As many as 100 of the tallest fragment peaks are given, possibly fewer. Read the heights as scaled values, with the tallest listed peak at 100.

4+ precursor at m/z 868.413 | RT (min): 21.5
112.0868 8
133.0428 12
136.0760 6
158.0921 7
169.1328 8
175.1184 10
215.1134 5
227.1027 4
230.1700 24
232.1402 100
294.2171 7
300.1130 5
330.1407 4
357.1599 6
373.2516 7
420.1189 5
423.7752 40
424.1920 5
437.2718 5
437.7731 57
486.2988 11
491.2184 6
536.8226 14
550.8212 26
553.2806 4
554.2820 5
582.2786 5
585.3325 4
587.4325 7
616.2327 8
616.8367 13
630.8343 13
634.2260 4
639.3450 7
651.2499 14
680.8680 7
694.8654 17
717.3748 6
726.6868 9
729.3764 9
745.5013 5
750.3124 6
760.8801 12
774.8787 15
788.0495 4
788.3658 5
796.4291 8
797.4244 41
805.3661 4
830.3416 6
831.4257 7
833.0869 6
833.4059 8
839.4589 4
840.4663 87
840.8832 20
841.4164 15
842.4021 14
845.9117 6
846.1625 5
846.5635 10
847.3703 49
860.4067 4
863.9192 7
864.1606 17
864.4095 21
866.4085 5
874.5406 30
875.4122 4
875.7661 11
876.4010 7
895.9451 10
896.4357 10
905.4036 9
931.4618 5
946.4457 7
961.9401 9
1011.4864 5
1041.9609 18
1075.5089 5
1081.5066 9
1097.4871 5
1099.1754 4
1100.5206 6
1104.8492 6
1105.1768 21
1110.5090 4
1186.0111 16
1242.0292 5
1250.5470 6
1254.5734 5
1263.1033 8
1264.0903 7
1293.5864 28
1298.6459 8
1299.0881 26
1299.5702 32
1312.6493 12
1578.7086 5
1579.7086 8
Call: [TMT6plex]-K[TMT6plex]TGEPEC[Carbamidomethyl]QC[Carbamidomethyl]LEAC[Carbamidomethyl]RPSYVPVC[Carbamidomethyl]GSDGR, 99%
Formula: C137[13C]8H234N40[15N]2O48S4
Intensity explained: 57%
Bonds covered: 21 of 25
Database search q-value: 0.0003
Source protein: Follistatin-related protein 4 (FSTL4, Q6MZW2)
Protein positions: 81-106
Species: Homo sapiens
Assigned peaks: 175.1184 -> y1, 232.1402 -> y2, 491.2184 -> y5, 651.2499 -> y6, 750.3124 -> y7, 847.3703 -> y8, 424.1920 -> y8^2, 946.4457 -> y9, 1293.5864 -> y12, 805.3661 -> y14^2, 840.8832 -> y15^2, 905.4036 -> y16^2, 961.9401 -> y17^2, 1041.9609 -> y18^2, 1186.0111 -> y20^2, 587.4325 -> b1, 294.2171 -> b1^2, 745.5013 -> b3, 373.2516 -> b3^2, 874.5406 -> b4, 437.7731 -> b4^2, 486.2988 -> b5^2, 550.8212 -> b6^2, 630.8343 -> b7^2, 694.8654 -> b8^2, 774.8787 -> b9^2, 831.4257 -> b10^2, 895.9451 -> b11^2, 931.4618 -> b12^2, 1011.4864 -> b13^2, 726.6868 -> b14^3, 788.0495 -> b16^3, 1263.1033 -> b17^2, 842.4021 -> b17^3, 1312.6493 -> b18^2, 158.0921 -> y1-NH3, 215.1134 -> y2-NH3, 330.1407 -> y3-NH3, 634.2260 -> y6-NH3, 830.3416 -> y8-NH3, 1097.4871 -> y19-NH3^2, 1242.0292 -> y21-NH3^2, 1254.5734 -> b17-NH3^2, 863.9192 -> prec-H2O^4, 864.1606 -> prec-NH3^4, 227.1027 -> internal-EP, 357.1599 -> internal-PVC[Carbamidomethyl], 420.1189 -> internal-C[Carbamidomethyl]GSD, 112.0868 -> immonium R-NH3, 133.0428 -> immonium C(cam), 136.0760 -> immonium Y, 230.1700 -> intact tag, 864.4095 -> prec-NH3^4 13C

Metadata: Organism(s): Homo sapiens. Experimental condition: material: vitreous humor. Protease: trypsin. Acquired on Orbitrap Exploris 480 with HCD.